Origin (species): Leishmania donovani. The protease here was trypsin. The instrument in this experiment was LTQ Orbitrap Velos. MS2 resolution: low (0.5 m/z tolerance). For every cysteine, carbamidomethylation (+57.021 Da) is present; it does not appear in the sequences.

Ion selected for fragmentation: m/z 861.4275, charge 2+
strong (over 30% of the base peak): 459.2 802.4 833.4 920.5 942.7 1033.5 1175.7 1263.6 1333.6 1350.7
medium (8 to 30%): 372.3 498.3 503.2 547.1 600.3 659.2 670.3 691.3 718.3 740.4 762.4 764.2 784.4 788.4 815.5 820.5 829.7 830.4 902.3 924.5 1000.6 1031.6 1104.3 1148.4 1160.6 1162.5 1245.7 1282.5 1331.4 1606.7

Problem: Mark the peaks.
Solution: b14 1263.6, y8 833.4, y4 459.2, y9 920.5, b15 1350.7, y12 1175.7, y10 1033.5, b9 802.4, b12 1031.6, y3 372.3, y7 762.4, b9-H2O 784.4, b13 1162.5, y9-H2O 902.3, b7-H2O 600.3, y6 691.3, b6 547.1, b14-H2O 1245.7, y8-H2O 815.5

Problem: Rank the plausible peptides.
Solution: SSDSAVAALSAAMTSPQK - secure, 99%

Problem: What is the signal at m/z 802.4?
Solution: mz=802.4; ion=b9; description=the first 9 residues (SSDSAVAAL), charge 1+

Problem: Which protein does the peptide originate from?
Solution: Protein phosphatase (CGC21_30875, A0A504XG98), residues 2 to 19; the same sequence is also encoded elsewhere (other genes: 6).